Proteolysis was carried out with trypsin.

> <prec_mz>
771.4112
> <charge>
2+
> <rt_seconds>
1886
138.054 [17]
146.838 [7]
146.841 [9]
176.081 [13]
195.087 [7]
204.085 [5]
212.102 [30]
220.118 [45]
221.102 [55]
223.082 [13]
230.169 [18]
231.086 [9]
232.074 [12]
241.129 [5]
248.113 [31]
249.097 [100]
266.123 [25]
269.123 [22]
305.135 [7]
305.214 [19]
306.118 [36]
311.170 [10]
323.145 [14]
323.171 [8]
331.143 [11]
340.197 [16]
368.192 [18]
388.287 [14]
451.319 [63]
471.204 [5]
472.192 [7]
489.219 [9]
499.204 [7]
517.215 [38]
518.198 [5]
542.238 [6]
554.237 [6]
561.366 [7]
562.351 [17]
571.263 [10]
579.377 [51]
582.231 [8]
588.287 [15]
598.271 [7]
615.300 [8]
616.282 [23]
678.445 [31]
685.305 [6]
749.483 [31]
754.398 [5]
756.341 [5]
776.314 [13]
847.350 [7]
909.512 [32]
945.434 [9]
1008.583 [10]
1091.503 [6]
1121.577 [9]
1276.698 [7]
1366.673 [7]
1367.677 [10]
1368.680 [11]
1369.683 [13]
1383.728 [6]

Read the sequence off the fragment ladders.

Precursor neutral mass is 1540.808 Da (m/z 771.4112, charge state 2+).

y series, C-terminal end first, starting from the mass of water plus a proton (19.018):
y1 451.319: +432.301 = K(+304.21)
y2 579.377: +128.058 = Q
y3 678.445: +99.068 = V
y4 749.483: +71.038 = A
y5 909.512: +160.029 = C(+57.02)
y6 1008.583: +99.071 = V
y? 1276.698: +268.115 = possibly H + M
From the last y ion up to MH+: 265.12 = possibly H + Q

Start at 1.007 (a proton) and follow the b series from the N-terminus:
b2 266.123: +265.116 = possibly H + Q
b3 323.145: +57.022 = G
b? 1091.503: +768.358 = residues not identified by this step
Taking water and the last b ion from MH+ leaves 432.30 = K(+304.21)

The complement of y 1008.583 lies 211.09 from b 323.145: possibly N + P

So far the sequence reads [265.116]G[211.09]VC[Carbamidomethyl]AVQK[TMTpro], with masses in place of the unread parts.

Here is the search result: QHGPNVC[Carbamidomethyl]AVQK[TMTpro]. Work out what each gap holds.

265.116: QH, 265.117 by calculation
211.09: PN, 211.096 by calculation
Calculated mass 1540.810 Da; observed 1540.808 Da.

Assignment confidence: confident, 99%
Labelled peaks: 249.097 = b2-NH3 | 451.319 = y1 | 579.377 = y2 | 517.215 = b5-NH3 | 306.118 = b3-NH3 | 909.512 = y5 | 749.483 = y4 | 678.445 = y3 | 248.113 = b2-H2O | 212.102 = int PN | 266.123 = b2 | 616.282 = b6-NH3 | 269.123 = int GPN | 305.214 = cleaved tag | 368.192 = int GPNV | 562.351 = y2-NH3 | 323.145 = b3 | 776.314 = b7-NH3 | 232.074 = int C[Carbamidomethyl]A | 331.143 = int VC[Carbamidomethyl]A | 311.170 = int PNV | 1008.583 = y6 | 945.434 = b9-H2O | 615.300 = b6-H2O | 561.366 = y2-H2O | 1276.698 = y9 | 195.087 = int HG | 305.135 = b3-H2O | 847.350 = b8-NH3 | 1091.503 = b10 | 542.238 = int PNVC[Carbamidomethyl]A | 471.204 = int PNVC[Carbamidomethyl]